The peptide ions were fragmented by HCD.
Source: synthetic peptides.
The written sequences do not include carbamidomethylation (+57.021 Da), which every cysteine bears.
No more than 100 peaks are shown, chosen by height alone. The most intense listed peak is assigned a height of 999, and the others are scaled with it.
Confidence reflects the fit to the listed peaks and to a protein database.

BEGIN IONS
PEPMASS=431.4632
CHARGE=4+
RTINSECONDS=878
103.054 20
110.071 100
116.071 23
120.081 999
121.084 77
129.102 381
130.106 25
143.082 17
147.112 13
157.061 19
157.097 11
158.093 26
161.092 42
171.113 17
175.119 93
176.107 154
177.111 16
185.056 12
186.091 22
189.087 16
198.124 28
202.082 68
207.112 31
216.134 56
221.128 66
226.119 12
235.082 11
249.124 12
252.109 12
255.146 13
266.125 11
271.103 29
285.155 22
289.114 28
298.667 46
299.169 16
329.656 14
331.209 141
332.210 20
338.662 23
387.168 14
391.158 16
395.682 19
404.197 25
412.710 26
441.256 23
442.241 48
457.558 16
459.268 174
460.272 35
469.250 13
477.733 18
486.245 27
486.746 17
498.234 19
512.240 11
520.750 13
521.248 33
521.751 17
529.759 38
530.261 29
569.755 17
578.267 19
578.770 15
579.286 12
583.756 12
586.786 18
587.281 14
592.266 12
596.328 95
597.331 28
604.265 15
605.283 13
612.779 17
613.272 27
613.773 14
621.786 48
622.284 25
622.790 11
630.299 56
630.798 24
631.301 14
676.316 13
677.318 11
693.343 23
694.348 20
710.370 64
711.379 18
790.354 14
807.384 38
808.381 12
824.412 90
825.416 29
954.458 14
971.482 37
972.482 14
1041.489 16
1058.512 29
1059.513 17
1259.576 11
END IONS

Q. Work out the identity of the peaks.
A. 120.081 imm(F) | 129.102 int GV-CO | 459.268 y4 | 331.209 y3 | 110.071 imm(H) | 596.328 y5 | 175.119 y1 | 824.412 y7 | 121.084 imm(F) isotope | 202.082 int SN | 221.128 a2 | 710.370 y6 | 216.134 int SK | 630.299 y11 2+ | 621.786 y11-NH3 2+ | 442.241 y4-NH3 | 298.667 y5 2+ | 161.092 int TS-CO | 807.384 y7-NH3 | 529.759 y9 2+ | 971.482 y8 | 460.272 y4 isotope | 521.248 y9-NH3 2+ | 530.261 y9 2+ isotope | 825.416 y7 isotope | 271.103 int SNS-H2O | 1058.512 y9 | 597.331 y5 isotope | 198.124 int SK-H2O | 289.114 int SNS | 486.245 y8 2+ | 412.710 y7 2+ | 158.093 y1-NH3 | 404.197 y7-NH3 2+ | 622.284 y11-NH3 2+ isotope | 130.106 int GV-CO isotope | 630.798 y11 2+ isotope | 441.256 y4-H2O | 693.343 y6-NH3 | 285.155 int QGV | 332.210 y3 isotope | 694.348 y6-NH3 isotope | 498.234 b9-H2O 2+ | 578.267 y10-NH3 2+ | 477.733 y8-NH3 2+ | 711.379 y6 isotope | 586.786 y10 2+ | 1059.513 y9 isotope | 486.746 y8 2+ isotope | 521.751 y9-NH3 2+ isotope | 1041.489 y9-NH3 | 299.169 y5 2+ isotope | 189.087 int TS | 578.770 y10-NH3 2+ isotope | 954.458 y8-NH3 | 972.482 y8 isotope | 631.301 y11 2+ 2nd isotope | 520.750 y9-H2O 2+ | 249.124 b2 | 808.381 y7-NH3 isotope | 252.109 int NH | 622.790 y11-NH3 2+ 2nd isotope | 157.097 int GV | 266.125 int HQ

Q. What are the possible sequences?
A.
1. FTSKSNSFNNHQGVR 99%

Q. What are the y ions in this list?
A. y1, y3, y4, y5, y6, y7, y8, y9, y10 and y11.

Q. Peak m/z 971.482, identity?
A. m/z 971.482: y8, the last 8 residues (FNNHQGVR), charge 1+.

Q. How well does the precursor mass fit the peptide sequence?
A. The theoretical value, m/z 431.4631, yields a relative error of +0.2 ppm.

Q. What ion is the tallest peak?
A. Ion: imm(F). m/z: 120.081. Corresponds to the immonium ion of phenylalanine.